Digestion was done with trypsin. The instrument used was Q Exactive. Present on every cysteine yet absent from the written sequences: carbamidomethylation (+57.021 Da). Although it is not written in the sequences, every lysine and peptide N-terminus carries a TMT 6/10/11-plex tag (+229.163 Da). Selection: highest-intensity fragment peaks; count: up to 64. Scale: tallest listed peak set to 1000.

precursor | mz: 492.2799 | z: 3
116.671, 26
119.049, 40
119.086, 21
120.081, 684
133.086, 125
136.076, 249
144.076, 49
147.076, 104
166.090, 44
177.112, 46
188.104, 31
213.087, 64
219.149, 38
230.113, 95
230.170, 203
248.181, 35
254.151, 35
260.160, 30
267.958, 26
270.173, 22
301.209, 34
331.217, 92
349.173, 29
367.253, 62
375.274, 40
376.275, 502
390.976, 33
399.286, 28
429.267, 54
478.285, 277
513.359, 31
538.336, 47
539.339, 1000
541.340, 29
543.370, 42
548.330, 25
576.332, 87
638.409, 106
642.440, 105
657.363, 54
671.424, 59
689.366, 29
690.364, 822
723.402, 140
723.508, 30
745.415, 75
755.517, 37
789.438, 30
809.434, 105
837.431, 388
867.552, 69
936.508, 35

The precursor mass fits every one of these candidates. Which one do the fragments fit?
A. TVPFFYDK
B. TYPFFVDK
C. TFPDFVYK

Answer C: TFPDFVYK. How many b and y ions does each candidate match? 2 for A, 2 for B and 9 for C.

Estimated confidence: 0.98
Assigned peaks: 539.339: y2; 690.364: b4; 120.081: F immonium; 376.275: y1; 837.431: b5; 478.285: b2; 136.076: Y immonium; 230.170: intact tag; 638.409: y3; 809.434: a5; 331.217: b1; 213.087: int PD; 936.508: b6; 270.173: y2++